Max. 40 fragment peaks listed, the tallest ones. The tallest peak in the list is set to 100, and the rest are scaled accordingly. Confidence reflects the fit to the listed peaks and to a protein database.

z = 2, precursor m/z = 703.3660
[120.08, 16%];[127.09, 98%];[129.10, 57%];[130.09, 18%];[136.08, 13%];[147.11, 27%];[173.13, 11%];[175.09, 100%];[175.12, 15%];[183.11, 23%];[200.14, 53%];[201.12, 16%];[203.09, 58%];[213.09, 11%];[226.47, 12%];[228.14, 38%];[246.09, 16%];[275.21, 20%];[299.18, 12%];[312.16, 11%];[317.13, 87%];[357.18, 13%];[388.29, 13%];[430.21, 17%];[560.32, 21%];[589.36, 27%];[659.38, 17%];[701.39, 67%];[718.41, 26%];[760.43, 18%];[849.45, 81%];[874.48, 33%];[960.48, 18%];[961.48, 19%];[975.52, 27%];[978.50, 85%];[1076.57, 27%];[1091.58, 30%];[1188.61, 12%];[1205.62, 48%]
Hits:
  VTETTNTVNLTGR, probability 99%
Modified residues: none | Chemical formula: C57H100N18O23 | Calculated mass: 1404.7209 Da | Precursor mass error: -2.4 ppm | Explained intensity: 20% | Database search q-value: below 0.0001 | Neutral mass: 1404.717 Da
Annotation: a2 173.13, y1 175.12, b2-H2O 183.11, b2 201.12, b3-H2O 312.16, y5 560.32, y6 659.38, y7 760.43, y8 874.48, y9 975.52, y10 1076.57, y11 1205.62

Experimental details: The proteins were cleaved with trypsin. The fragments were produced by HCD.